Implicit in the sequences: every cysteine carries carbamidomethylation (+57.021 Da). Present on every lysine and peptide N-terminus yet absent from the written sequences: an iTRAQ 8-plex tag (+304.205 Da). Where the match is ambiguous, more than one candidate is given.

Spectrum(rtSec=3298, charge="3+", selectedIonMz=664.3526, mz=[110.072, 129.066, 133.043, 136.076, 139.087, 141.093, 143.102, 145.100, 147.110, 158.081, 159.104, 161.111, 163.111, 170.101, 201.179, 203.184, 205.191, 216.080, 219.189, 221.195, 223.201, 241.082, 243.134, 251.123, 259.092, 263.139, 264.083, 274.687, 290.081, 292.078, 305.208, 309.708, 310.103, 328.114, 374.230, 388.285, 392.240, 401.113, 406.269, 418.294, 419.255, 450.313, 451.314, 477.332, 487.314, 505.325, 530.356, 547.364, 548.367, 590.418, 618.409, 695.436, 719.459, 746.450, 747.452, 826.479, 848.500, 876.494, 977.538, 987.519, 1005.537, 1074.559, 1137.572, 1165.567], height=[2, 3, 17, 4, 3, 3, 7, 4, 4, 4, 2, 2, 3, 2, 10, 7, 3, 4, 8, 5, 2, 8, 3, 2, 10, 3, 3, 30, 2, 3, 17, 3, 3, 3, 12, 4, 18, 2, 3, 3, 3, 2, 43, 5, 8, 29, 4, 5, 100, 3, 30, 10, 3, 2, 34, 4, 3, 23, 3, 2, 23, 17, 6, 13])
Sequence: SILEEECMFPK
Match confidence: very strong
Calculated monoisotopic mass: 1990.0365 Da; Intensity explained: 73%; Bond coverage: 10 of 10; Neutral mass: 1990.036 Da; Termini: one end was not made by the enzyme; Stretches of unproven order: none
Assignments: 133.043 (imm. C(cam)) | 241.082 (int EE-H2O) | 243.134 (int LE) | 259.092 (int EE) | 264.083 (int CM-CO) | 274.687 (y2++) | 290.081 (int EC) | 292.078 (int CM) | 392.240 (b1) | 451.314 (y1) | 477.332 (a2) | 487.314 (b2-H2O) | 505.325 (b2) | 530.356 (y2-H2O) | 548.367 (y2) | 590.418 (a3) | 618.409 (b3) | 695.436 (y3) | 719.459 (a4) | 747.452 (b4) | 826.479 (y4) | 848.500 (a5) | 876.494 (b5) | 977.538 (a6) | 987.519 (b6-H2O) | 1005.537 (b6) | 1137.572 (a7) | 1165.567 (b7)

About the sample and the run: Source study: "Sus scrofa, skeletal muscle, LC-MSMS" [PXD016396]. Material from Sus scrofa domesticus was analysed. Experimental condition: run type: fraction series; strain: Duroc x Landrace x Large White crossbred; material: longissimus dorsi skeletal muscle; multiplexed diets: control (1.31% lysine), lysine deficiency (0.83% lysine), lysine rescue, pooled reference; fraction: 10. Proteolysis was carried out with trypsin. The spectra come from Orbitrap Fusion, and fragmentation was by HCD.